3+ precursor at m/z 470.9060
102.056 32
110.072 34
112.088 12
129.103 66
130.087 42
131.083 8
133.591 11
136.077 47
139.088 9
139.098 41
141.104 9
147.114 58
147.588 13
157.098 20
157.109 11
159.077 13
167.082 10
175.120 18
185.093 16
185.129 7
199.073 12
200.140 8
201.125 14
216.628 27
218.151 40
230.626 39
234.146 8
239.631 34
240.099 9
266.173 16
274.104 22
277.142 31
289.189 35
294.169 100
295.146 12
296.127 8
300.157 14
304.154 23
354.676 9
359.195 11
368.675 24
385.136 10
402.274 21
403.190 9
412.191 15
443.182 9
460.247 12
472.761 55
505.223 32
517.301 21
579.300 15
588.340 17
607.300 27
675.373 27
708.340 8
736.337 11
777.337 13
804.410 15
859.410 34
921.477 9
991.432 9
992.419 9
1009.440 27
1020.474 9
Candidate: RHPSEESADIAAK (prob. 0.99)
Chemical formula: C58H95N19O22
Theoretical neutral mass: 1409.6899 Da
Precursor mass error: +4.4 ppm
Bond coverage: 10 of 12
Protein: Pyrimidine-specific carbamoyl phosphate synthase-aspartate carbamoyl transferase (URA2, A0A1D8PTD1)
Taxon: Candida albicans
Order taken from the database: R1-H2, P3-S4
Matched peaks: Imm-E = 102.056; Imm-H = 110.072; Imm-R-NH3 = 112.088; y1-H2O = 129.103; y1-NH3 = 130.087; int SA-CO = 131.083; y1 = 147.114; b2++ = 147.588; int PS-CO = 157.098; int SA = 159.077; int PS-H2O = 167.082; int PS = 185.093; int IA = 185.129; y2-H2O = 200.140; y2-NH3 = 201.125; y2 = 218.151; b4-H2O++ = 230.626; b4++ = 239.631; a2 = 266.173; int SAD = 274.104; b2-NH3 = 277.142; y3 = 289.189; b2 = 294.169; b5-H2O++ = 295.146; int ADI = 300.157; b5++ = 304.154; b6++ = 368.675; y4 = 402.274; b7-H2O++ = 403.190; b7++ = 412.191; int PSEE = 443.182; b4-H2O = 460.247; b9++ = 505.223; y5 = 517.301; a5 = 579.300; y6 = 588.340; b5 = 607.300; y7 = 675.373; b6 = 736.337; y8 = 804.410; b9-H2O = 991.432; b9-NH3 = 992.419; b9 = 1009.440

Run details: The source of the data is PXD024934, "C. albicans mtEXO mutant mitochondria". The specimen is from Candida albicans. Sample details: material: isolated mitochondria; extract: FASP trypsin digest. The peptides result from digestion with trypsin. Instrument: LTQ Orbitrap Elite (fragmentation by HCD).